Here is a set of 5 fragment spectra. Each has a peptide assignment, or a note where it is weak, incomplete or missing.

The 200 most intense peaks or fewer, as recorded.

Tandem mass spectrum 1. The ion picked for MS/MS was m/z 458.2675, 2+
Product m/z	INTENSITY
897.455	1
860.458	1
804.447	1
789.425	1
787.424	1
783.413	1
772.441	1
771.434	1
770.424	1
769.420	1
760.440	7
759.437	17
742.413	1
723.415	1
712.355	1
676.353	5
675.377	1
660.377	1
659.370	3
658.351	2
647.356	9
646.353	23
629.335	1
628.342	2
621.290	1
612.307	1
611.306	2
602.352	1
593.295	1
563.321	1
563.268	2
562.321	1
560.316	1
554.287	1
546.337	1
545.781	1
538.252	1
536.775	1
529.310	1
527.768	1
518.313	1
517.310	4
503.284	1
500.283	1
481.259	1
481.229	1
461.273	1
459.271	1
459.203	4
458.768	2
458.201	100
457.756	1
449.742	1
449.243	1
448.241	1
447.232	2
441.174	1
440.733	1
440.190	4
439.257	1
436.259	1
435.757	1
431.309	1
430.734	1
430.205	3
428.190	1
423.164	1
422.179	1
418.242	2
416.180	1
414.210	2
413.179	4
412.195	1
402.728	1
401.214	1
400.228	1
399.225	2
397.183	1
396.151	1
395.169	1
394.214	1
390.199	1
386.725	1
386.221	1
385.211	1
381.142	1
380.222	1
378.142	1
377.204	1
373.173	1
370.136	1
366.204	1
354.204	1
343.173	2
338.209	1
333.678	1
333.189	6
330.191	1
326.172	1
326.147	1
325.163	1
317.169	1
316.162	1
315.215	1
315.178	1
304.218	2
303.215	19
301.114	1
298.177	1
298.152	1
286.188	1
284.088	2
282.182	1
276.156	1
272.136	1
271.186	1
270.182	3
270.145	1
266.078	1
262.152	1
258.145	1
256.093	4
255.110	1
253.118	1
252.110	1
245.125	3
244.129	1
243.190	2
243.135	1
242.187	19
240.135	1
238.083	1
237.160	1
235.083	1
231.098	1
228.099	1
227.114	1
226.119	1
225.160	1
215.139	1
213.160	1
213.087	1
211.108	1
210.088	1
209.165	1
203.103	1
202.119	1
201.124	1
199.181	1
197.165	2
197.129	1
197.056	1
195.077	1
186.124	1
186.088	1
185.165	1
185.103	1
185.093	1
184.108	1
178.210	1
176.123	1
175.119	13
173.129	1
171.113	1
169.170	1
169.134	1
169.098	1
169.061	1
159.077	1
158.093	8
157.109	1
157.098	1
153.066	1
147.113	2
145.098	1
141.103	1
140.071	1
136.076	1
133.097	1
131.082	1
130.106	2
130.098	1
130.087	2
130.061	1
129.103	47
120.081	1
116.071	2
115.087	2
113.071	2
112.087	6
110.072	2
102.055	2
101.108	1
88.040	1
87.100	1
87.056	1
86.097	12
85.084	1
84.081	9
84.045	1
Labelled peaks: 147.11 is y1 +K, 303.22 is y2 +R, 418.24 is y3 +D, 646.35 is y5 +LN(deam), 759.44 is y6 +I, 380.22 is y6++, 129.10 is y1-H2O, 130.09 is y1-NH3, 286.19 is y2-NH3, 400.23 is y3-H2O, 401.21 is y3-NH3, 628.34 is y5-H2O, 742.41 is y6-NH3, 84.08 is imm K-NH3, 86.10 is imm L/I, 88.04 is imm D, 101.11 is imm K, 112.09 is imm R-NH3, 85.08 is imm K-NH3 isotope, 87.10 is imm L/I isotope, 304.22 is y2 isotope, 629.34 is y5-H2O isotope, 647.36 is y5 isotope, 760.44 is y6 isotope
Proposed sequence: (ac)-IILN(deam)DRK at M+1, probability 0.90
Modified residues: acetylation on the N-terminus and deamidation on N4

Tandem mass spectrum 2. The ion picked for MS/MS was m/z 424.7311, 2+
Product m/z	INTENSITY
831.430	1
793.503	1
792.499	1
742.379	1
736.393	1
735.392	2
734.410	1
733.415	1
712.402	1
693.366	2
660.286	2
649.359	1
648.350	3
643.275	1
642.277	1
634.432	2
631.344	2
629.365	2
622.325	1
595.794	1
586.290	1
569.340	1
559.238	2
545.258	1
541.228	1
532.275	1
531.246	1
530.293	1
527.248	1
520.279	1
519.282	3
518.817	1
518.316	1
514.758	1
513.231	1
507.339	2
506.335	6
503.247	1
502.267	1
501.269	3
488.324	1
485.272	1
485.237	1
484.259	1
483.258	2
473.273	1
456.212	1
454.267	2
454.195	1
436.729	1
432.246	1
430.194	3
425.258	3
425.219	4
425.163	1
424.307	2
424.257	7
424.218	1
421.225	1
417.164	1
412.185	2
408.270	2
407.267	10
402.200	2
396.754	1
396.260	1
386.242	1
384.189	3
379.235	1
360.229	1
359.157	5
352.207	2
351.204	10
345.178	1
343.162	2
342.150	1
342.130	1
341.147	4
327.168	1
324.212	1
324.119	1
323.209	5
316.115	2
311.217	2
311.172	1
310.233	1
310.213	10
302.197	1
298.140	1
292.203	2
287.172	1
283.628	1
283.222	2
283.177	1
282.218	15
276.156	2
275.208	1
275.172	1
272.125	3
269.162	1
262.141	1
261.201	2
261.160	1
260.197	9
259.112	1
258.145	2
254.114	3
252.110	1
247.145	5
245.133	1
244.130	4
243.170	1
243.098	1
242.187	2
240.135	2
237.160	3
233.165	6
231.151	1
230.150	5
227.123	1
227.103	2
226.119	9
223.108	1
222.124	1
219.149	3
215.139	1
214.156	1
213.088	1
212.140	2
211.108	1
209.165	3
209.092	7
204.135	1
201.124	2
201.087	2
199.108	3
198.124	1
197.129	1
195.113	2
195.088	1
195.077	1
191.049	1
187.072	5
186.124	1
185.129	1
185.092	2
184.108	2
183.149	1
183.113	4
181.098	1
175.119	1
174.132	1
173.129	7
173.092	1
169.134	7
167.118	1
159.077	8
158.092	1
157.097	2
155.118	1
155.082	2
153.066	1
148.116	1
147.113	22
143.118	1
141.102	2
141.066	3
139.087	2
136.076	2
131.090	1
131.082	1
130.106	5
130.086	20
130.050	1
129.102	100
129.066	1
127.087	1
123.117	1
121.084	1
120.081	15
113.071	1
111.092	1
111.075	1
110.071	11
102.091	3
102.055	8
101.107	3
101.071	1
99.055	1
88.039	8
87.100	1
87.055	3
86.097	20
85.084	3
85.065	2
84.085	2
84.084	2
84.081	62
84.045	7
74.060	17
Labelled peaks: no assignments
Proposed sequence: unidentified

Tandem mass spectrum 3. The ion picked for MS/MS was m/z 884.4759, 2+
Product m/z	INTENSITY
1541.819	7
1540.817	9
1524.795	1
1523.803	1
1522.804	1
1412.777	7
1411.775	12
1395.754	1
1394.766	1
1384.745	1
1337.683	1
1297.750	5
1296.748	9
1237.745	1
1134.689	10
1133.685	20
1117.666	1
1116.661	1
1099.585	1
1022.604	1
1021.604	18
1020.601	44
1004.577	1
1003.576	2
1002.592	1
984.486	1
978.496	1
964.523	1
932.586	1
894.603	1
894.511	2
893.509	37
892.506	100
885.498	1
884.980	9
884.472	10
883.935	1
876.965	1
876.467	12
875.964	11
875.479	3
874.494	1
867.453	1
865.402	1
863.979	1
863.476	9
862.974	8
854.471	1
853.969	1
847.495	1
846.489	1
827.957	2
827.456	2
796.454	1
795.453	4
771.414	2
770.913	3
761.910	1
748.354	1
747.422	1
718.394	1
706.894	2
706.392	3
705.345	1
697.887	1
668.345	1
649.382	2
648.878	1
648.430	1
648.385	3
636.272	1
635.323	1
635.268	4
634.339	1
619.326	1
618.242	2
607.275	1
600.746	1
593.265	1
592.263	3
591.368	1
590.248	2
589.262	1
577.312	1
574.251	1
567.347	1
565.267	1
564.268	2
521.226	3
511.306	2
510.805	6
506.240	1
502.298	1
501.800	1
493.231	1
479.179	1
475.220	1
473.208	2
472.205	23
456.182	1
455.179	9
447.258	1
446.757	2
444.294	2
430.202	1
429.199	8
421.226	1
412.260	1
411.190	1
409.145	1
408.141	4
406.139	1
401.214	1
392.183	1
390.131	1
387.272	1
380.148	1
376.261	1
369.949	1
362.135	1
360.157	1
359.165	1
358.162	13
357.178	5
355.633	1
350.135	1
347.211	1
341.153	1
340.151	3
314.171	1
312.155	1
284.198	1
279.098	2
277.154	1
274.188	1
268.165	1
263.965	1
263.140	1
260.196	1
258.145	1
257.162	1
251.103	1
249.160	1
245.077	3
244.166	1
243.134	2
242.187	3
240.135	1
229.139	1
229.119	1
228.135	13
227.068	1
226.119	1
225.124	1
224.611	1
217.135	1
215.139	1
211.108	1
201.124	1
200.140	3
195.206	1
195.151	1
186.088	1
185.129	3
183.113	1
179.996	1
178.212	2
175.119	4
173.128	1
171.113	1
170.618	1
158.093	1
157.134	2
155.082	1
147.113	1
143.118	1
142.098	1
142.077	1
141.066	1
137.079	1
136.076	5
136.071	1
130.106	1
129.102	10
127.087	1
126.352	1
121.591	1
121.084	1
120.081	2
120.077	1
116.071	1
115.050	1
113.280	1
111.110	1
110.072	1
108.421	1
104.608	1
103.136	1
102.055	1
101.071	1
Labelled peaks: 175.12 is y1 +R, 274.19 is y2 +V, 387.27 is y3 +I, 444.29 is y4 +G, 591.37 is y5 +F, 648.39 is y6 +G, 795.45 is y7 +F, 892.51 is y8 +P, 446.76 is y8++, 1020.60 is y9 +K, 510.81 is y9++, 1133.69 is y10 +I, 567.35 is y10++, 1296.75 is y11 +Y, 648.88 is y11++, 1411.78 is y12 +D, 706.39 is y12++, 1540.82 is y13 +E, 770.91 is y13++, 827.46 is y14++ +I, 158.09 is y1-NH3, 257.16 is y2-NH3, 1003.58 is y9-NH3, 1116.66 is y10-NH3, 1522.80 is y13-H2O, 1523.80 is y13-NH3, 761.91 is y13-H2O++, 143.12 is int GI-CO, 171.11 is int GI, 215.14 is int IE-CO, 225.12 is int IE-H2O, 227.07 is int ED-H2O, 242.19 is int IK, 243.13 is int IE, 245.08 is int ED, 249.16 is int YI-CO, 251.10 is int DY-CO, 277.15 is int YI, 279.10 is int DY, 340.15 is int IED-H2O, 358.16 is int IED, 390.13 is int EDY-H2O, 392.18 is int DYI, 408.14 is int EDY, 502.30 is int YIKP, 506.24 is int PFGFG, 521.23 is int IEDY, 619.33 is int PFGFGI, 102.06 is imm E, 120.08 is imm F, 136.08 is imm Y, 121.08 is imm F isotope, 137.08 is imm Y isotope, 341.15 is int IED-H2O isotope, 359.17 is int IED isotope, 409.15 is int EDY isotope, 447.26 is y8++ isotope, 511.31 is y9++ isotope, 649.38 is y11++ isotope, 706.89 is y12++ isotope, 771.41 is y13++ isotope, 796.45 is y7 isotope, 827.96 is y14++ isotope, 893.51 is y8 isotope, 894.51 is y8 2nd isotope, 1004.58 is y9-NH3 isotope, 1021.60 is y9 isotope, 1022.60 is y9 2nd isotope, 1117.67 is y10-NH3 isotope, 1134.69 is y10 isotope, 1297.75 is y11 isotope, 1412.78 is y12 isotope, 1524.80 is y13-NH3 isotope, 1541.82 is y13 isotope
Proposed sequence: (ac)-AIEDYIKPFGFGIVR at M+1, probability 0.99
Modified residues: acetylation on the N-terminus

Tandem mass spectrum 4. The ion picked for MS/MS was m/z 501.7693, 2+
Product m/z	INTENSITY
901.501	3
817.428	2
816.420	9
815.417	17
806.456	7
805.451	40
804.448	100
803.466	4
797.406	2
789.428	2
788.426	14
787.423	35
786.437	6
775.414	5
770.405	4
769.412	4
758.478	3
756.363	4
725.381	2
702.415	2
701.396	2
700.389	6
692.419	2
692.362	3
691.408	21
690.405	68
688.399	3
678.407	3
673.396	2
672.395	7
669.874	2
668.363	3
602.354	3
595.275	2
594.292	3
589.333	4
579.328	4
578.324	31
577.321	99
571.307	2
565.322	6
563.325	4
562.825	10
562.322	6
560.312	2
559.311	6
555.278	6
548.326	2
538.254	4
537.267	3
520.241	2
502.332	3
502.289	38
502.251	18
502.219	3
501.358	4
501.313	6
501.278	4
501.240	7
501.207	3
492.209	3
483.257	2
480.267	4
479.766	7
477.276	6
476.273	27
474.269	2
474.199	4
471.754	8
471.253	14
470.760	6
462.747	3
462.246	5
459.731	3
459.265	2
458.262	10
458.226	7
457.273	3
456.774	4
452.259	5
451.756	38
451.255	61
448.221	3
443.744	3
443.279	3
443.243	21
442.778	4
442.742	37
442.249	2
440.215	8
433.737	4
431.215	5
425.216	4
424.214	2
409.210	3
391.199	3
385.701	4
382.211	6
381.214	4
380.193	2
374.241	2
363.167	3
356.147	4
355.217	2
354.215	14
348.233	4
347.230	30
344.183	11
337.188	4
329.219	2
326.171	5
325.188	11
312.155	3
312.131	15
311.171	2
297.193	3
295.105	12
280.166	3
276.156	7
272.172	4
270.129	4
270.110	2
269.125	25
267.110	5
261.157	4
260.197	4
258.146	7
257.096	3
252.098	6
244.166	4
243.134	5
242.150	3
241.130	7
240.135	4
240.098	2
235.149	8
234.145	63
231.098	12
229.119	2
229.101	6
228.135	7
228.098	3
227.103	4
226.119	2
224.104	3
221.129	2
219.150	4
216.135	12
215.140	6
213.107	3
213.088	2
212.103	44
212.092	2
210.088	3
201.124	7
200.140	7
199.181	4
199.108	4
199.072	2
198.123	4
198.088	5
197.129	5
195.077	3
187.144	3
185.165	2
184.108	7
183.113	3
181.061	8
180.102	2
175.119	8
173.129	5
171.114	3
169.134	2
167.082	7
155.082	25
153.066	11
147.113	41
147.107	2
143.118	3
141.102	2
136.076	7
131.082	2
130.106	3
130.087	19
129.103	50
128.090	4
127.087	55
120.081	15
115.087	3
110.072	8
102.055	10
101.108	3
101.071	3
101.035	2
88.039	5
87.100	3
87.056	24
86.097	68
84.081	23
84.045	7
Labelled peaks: 147.11 is y1 +K, 234.15 is y2 +S, 347.23 is y3 +I, 476.27 is y4 +E, 577.32 is y5 +T, 690.41 is y6 +L, 804.45 is y7 +N, 901.50 is y8 +P, 451.26 is y8++, 129.10 is y1-H2O, 130.09 is y1-NH3, 216.14 is y2-H2O, 329.22 is y3-H2O, 458.26 is y4-H2O, 559.31 is y5-H2O, 672.40 is y6-H2O, 786.44 is y7-H2O, 787.42 is y7-NH3, 442.25 is y8-H2O++, 442.74 is y8-NH3++, 173.13 is int IS-CO, 183.11 is int IS-H2O, 184.11 is int PN-CO, 187.14 is int LT-CO, 197.13 is int LT-H2O, 200.14 is int NL-CO, 201.12 is int IS, 212.10 is int PN, 213.09 is int TE-H2O, 215.14 is int LT, 228.14 is int NL, 231.10 is int TE, 243.13 is int EI, 325.19 is int PNL, 326.17 is int LTE-H2O, 344.18 is int LTE, 431.22 is int TEIS, 457.27 is int LTEI, 458.23 is int NLTE, 555.28 is int PNLTE, 668.36 is int PNLTEI, 84.05 is imm E-H2O, 84.08 is imm K-NH3, 86.10 is imm L/I, 87.06 is imm N, 101.11 is imm K, 102.06 is imm E, 87.10 is imm L/I isotope, 130.11 is y1-H2O isotope, 213.11 is int PN isotope, 235.15 is y2 isotope, 348.23 is y3 isotope, 443.24 is y8-NH3++ isotope, 443.74 is y8-NH3++ 2nd isotope, 451.76 is y8++ isotope, 452.26 is y8++ 2nd isotope, 459.27 is y4-H2O isotope, 477.28 is y4 isotope, 560.31 is y5-H2O isotope, 578.32 is y5 isotope, 579.33 is y5 2nd isotope, 673.40 is y6-H2O isotope, 691.41 is y6 isotope, 692.42 is y6 2nd isotope, 788.43 is y7-NH3 isotope, 789.43 is y7-NH3 2nd isotope, 805.45 is y7 isotope, 806.46 is y7 2nd isotope
Proposed sequence: (ac)-GPNLTEISK at M+2, probability 0.90
Modified residues: acetylation on the N-terminus
Protein match: Outer surface protein C (ospC, P0DW54)

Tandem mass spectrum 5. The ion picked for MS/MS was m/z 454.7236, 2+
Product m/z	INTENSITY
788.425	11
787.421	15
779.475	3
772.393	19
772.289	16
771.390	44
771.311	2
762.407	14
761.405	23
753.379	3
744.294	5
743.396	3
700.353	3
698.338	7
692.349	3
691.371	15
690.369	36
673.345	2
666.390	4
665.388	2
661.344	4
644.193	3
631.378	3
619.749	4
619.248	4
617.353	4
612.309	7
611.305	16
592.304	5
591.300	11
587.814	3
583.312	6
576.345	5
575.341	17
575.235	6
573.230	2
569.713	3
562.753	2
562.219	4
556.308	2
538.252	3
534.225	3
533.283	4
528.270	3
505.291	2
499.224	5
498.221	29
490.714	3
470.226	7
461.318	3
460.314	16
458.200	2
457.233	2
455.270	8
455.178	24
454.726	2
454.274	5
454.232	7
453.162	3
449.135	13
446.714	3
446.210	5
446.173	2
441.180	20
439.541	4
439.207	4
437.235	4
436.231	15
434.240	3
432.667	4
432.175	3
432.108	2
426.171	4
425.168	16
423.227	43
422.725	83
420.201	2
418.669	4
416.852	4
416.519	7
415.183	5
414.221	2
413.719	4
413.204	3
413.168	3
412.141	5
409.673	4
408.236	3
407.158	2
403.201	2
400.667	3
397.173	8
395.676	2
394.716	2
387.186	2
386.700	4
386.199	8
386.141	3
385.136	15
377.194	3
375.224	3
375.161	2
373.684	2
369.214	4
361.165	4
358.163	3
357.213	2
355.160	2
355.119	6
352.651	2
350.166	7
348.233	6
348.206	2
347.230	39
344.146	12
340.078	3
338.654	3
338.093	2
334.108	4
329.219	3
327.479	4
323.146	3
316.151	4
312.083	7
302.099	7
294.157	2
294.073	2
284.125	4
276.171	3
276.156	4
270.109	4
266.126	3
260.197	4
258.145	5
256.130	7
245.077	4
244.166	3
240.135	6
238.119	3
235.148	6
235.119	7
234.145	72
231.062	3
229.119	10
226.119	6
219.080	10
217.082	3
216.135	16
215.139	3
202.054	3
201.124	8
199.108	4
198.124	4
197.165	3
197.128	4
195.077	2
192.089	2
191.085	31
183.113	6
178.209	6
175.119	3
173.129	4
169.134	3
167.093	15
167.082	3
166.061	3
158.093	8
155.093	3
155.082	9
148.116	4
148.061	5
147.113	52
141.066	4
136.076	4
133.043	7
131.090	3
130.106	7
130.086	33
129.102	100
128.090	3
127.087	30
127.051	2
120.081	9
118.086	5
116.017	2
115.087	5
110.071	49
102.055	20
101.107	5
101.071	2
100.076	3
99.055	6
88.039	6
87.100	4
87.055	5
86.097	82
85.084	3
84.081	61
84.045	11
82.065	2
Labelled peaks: 147.11 is y1 +K, 234.15 is y2 +S, 347.23 is y3 +L, 460.31 is y4 +I, 575.34 is y5 +D, 690.37 is y6 +D, 761.41 is y7 +A, 219.08 is b2 +M(ox)A, 334.11 is b3 +D, 449.14 is b4 +D, 562.22 is b5 +I, 129.10 is y1-H2O, 130.09 is y1-NH3, 216.14 is y2-H2O, 329.22 is y3-H2O, 673.35 is y6-NH3, 743.40 is y7-H2O, 155.08 is b2-CH4SO, 270.11 is b3-CH4SO, 385.14 is b4-CH4SO, 498.22 is b5-CH4SO, 611.31 is b6-CH4SO, 698.34 is b7-CH4SO, 191.09 is a2, 534.23 is a5, 422.73 is precursor-CH4SO++, 446.21 is precursor-NH3++, 454.73 is precursor++, 302.10 is int ADD, 344.15 is int DDI, 415.18 is int ADDI, 457.23 is int DDIL, 84.08 is imm K-NH3, 86.10 is imm L/I, 88.04 is imm D, 101.11 is imm K, 85.08 is imm K-NH3 isotope, 87.10 is imm L/I isotope, 130.11 is y1-H2O isotope, 131.09 is y1-NH3 isotope, 148.12 is y1 isotope, 192.09 is a2 isotope, 235.15 is y2 isotope, 348.23 is y3 isotope, 386.14 is b4-CH4SO isotope, 423.23 is precursor-CH4SO++ isotope, 446.71 is precursor-NH3++ isotope, 461.32 is y4 isotope, 499.22 is b5-CH4SO isotope, 576.35 is y5 isotope, 612.31 is b6-CH4SO isotope, 691.37 is y6 isotope, 762.41 is y7 isotope
Proposed sequence: M(ox)ADDILSK, probability 0.99
Modified residues: oxidation on M1

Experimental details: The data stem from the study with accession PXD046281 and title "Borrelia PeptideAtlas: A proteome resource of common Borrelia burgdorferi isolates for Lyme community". Sample origin: Borreliella burgdorferi. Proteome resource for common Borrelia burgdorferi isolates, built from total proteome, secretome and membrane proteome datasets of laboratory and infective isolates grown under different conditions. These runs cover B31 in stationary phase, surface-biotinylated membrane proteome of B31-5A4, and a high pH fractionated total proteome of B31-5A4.